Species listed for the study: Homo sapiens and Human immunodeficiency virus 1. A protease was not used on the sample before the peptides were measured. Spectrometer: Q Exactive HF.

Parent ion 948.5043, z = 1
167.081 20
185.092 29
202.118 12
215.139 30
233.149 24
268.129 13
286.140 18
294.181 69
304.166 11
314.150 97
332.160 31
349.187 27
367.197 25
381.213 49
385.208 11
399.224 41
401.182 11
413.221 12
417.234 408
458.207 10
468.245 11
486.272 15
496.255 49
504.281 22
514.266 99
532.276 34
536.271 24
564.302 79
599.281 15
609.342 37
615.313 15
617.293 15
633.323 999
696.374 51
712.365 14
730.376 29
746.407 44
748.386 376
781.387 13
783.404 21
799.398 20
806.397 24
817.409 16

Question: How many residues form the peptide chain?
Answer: Peptide length = 9 residues.

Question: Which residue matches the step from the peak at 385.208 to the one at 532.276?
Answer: Measured gap 147.068 versus residue mass 147.068: a match to phenylalanine (F).

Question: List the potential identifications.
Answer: SLPSFPSTL 0.95

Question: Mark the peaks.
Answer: 167.081 is internal PS-H2O | 185.092 is internal PS | 215.139 is y2-H2O | 233.149 is y2 | 268.129 is internal PST-H2O | 286.140 is internal PST | 314.150 is internal PSF-H2O | 332.160 is internal PSF | 367.197 is b4-H2O | 385.208 is b4 | 399.224 is y4-H2O | 417.234 is y4 | 504.281 is a5 | 514.266 is b5-H2O | 532.276 is b5 | 564.302 is y5 | 617.293 is internal PSFPST | 633.323 is y6-H2O | 730.376 is y7-H2O | 748.386 is y7 | 799.398 is b8-H2O | 817.409 is b8

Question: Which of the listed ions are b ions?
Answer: b4, b5 and b8.

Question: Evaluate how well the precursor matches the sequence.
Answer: Using the theoretical m/z of 948.5037, one obtains an error of +0.7 ppm.

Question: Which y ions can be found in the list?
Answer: y2, y4, y5 and y7.